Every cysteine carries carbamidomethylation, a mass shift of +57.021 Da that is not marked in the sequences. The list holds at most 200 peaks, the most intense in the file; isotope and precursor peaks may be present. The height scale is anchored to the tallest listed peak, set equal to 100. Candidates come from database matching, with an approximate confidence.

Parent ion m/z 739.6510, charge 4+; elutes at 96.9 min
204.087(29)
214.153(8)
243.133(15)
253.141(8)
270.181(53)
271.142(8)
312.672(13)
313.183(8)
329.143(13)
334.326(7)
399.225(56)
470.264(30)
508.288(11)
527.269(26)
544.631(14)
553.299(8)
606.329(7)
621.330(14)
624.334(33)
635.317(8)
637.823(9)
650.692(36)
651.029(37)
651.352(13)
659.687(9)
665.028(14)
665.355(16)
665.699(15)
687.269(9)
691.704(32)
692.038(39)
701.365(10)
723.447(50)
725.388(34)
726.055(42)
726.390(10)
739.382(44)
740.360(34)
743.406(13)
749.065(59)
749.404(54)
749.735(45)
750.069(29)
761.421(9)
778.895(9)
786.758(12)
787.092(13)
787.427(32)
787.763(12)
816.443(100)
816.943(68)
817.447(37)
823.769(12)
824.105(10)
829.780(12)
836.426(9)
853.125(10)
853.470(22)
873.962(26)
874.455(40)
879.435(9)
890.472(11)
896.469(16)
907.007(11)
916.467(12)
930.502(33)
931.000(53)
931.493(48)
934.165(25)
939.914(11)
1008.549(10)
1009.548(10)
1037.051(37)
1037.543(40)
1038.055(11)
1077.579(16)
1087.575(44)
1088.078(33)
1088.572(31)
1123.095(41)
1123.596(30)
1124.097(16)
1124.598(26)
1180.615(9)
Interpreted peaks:
508.288,y4
606.329,y10²⁺
816.443,y14²⁺
544.631,y14³⁺
873.962,y15²⁺
930.502,y16²⁺
1008.549,y18²⁺
1037.051,y19²⁺
691.704,y19³⁺
1087.575,y20²⁺
725.388,y20³⁺
1123.095,y21²⁺
749.065,y21³⁺
786.758,y22³⁺
853.125,y24³⁺
270.181,b2
399.225,b3
470.264,b4
243.133,internal LE
329.143,internal EAQ
692.038,y19³⁺+i
749.404,y21³⁺+i
749.735,y21³⁺+2i
750.069,y21³⁺+3i
787.092,y22³⁺+i
787.427,y22³⁺+2i
787.763,y22³⁺+3i
816.943,y14²⁺+i
817.447,y14²⁺+2i
931.000,y16²⁺+i
931.493,y16²⁺+2i
1088.078,y20²⁺+i
1088.572,y20²⁺+2i
1123.596,y21²⁺+i
1124.097,y21²⁺+2i
1124.598,y21²⁺+3i
Top hit: [Carbamyl]-LLEAQIATGGVIDPVHSHRVPVDVAYR (prob. 99%)
Monoisotopic mass: 2954.5726 Da
Error: +0.8 ppm
Explained intensity: 59%
Bonds covered: 13 of 26
Observed mass: 2954.575 Da

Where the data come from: Sampled organism(s): Homo sapiens. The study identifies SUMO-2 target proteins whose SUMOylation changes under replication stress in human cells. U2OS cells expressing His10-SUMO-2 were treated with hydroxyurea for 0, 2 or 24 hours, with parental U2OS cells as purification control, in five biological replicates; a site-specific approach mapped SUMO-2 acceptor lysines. Experimental condition: strain: U2OS; extract: His10-SUMO-2 conjugate purification (denaturing). The peptides come from proteins digested with trypsin. These are HCD spectra.